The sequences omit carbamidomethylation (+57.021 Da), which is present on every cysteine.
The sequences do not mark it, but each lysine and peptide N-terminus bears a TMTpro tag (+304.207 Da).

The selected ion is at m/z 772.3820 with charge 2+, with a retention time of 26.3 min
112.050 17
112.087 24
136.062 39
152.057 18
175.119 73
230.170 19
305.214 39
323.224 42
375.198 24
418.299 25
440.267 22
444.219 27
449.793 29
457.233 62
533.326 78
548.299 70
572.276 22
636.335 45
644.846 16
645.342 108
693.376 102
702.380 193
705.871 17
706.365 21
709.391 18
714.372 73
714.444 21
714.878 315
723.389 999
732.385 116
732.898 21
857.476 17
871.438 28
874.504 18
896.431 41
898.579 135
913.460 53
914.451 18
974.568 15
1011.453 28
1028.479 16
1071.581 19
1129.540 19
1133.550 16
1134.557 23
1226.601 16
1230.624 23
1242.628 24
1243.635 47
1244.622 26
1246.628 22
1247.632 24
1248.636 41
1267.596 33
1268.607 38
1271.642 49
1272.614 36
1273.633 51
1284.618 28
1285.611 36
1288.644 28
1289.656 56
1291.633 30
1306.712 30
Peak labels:
175.119 y1 +R
375.198 y3 +AE
418.299 b1 +L
533.326 b2 +D
874.504 b5 +NAR
444.219 y4-98
572.276 y5-98
913.460 y8-98
457.233 y8-98^2
1028.479 y9-98
857.476 b5-17
1071.581 b7-98
636.335 b9-98^2
723.389 precursor-98^2
112.087 imm(R-17)
305.214 whole tag
Top hit: LDNARQS(+79.97)AER, 99%
Modified residues: phosphorylation on S7 | Formula: C53[13C]7H104N19[15N]2O24P | Mass error: +1.2 ppm | Intensity explained: 41% | Backbone bonds with an ion: 5 of 9 | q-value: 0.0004 | Species: Homo sapiens

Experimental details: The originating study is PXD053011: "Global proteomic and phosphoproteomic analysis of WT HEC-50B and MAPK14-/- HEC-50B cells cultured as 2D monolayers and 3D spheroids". The sample was taken from Homo sapiens. Conditions of this sample: strain: HEC-50B; material: cells; time: 12 days culture; extract: phosphopeptides (Fe-NTA enrichment); mixed conditions: wild type and MAPK14 knockout, 2D monolayer and 3D spheroid; fraction: 2. The proteins were cleaved with trypsin. Data were collected with HCD fragmentation on Orbitrap Exploris 480.